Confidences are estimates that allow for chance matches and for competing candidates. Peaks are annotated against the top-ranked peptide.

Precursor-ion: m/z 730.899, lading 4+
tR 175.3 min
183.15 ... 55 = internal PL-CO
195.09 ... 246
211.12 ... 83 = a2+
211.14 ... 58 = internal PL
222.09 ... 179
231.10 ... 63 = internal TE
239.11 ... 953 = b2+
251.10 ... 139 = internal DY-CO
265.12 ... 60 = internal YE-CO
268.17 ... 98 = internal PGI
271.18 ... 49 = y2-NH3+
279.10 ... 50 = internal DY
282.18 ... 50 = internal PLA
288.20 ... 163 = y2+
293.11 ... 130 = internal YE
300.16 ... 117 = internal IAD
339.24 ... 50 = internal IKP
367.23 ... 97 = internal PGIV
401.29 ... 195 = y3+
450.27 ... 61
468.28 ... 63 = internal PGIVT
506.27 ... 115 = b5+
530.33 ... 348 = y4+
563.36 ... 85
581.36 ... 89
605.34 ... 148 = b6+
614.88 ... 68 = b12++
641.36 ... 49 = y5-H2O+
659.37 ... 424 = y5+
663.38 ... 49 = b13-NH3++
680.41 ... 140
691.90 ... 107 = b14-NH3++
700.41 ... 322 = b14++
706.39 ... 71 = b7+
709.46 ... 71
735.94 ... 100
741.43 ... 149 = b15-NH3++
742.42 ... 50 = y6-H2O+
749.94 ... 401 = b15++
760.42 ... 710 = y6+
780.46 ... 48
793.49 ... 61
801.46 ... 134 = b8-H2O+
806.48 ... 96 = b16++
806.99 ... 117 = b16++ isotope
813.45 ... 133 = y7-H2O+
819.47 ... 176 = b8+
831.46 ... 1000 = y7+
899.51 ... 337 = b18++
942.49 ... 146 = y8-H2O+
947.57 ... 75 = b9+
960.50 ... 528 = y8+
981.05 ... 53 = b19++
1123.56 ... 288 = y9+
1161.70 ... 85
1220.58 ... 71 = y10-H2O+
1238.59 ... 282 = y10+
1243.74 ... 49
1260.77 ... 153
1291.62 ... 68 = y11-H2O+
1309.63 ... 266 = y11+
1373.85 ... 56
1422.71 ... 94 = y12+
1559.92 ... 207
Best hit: THPGIVTIKPLANGVIADYEATEELIR
Confidence: secure, 99%
Lower-ranked matches: -
Monoisotopic mass: 2919.5706 Da | Intensity explained: 85% | Backbone bonds with an ion: 19 of 26 | Protein's organism: Chlorobaculum tepidum | Precursor neutral mass: 2919.567 Da

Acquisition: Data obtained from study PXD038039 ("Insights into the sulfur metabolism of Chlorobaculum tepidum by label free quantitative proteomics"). The biological source of the sample is Chlorobaculum tepidum TLS. Experimental condition: material: whole cell lysate; time: 40 hours post incubation. Digestion was done with trypsin. Fragmented using HCD.